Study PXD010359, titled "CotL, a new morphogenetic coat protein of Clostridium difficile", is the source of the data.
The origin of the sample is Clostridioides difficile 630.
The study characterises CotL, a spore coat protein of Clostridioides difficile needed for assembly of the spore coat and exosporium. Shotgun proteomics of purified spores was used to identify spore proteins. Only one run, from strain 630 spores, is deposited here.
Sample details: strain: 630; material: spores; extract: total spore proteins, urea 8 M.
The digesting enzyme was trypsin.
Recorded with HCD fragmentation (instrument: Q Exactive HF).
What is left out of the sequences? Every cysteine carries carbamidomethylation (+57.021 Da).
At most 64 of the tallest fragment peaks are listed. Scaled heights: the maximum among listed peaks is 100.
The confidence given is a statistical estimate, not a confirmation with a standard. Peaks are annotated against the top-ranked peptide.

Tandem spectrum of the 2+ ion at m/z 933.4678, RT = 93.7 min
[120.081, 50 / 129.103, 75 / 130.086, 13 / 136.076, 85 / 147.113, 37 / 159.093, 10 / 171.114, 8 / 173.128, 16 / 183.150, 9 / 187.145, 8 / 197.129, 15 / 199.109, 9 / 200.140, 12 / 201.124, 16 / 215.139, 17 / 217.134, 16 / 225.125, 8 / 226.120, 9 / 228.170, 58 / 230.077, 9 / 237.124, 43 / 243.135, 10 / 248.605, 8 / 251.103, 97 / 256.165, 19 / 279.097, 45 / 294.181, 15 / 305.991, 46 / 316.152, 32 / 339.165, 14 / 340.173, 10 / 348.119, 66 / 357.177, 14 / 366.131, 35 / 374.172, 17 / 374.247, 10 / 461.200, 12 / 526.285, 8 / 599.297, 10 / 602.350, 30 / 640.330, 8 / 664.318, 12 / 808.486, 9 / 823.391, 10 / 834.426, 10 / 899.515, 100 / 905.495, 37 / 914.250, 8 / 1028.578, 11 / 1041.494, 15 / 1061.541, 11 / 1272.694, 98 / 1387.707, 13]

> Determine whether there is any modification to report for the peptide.
No reportable modification.

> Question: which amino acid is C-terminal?
Lysine, i.e. K.

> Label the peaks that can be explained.
147.113 → y1
602.350 → y5
899.515 → y8
1028.578 → y9
1272.694 → y11
1387.707 → y12
279.097 → b2
366.131 → b3
129.103 → y1-18
130.086 → y1-17
348.119 → b3-18
461.200 → b4-18
251.103 → a2
171.114 → int. PT-28
173.128 → int. SL-28
199.109 → int. PT
201.124 → int. SL
230.077 → int. DN
316.152 → int. SLD
374.172 → int. PFE
526.285 → int. PTVLD
640.330 → int. PTVLDN
120.081 → imm F
136.076 → imm Y

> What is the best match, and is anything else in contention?
DYSLDPFEPTVLDNIK 90%

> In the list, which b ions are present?
b2 and b3.

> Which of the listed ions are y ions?
y1, y5, y8, y9, y11 and y12.

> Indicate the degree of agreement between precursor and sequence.
With a calculated m/z of 933.4620, the error comes to +6.2 ppm.

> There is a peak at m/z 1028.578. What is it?
m/z 1028.578 is y9: the last 9 residues (EPTVLDNIK), charge 1+.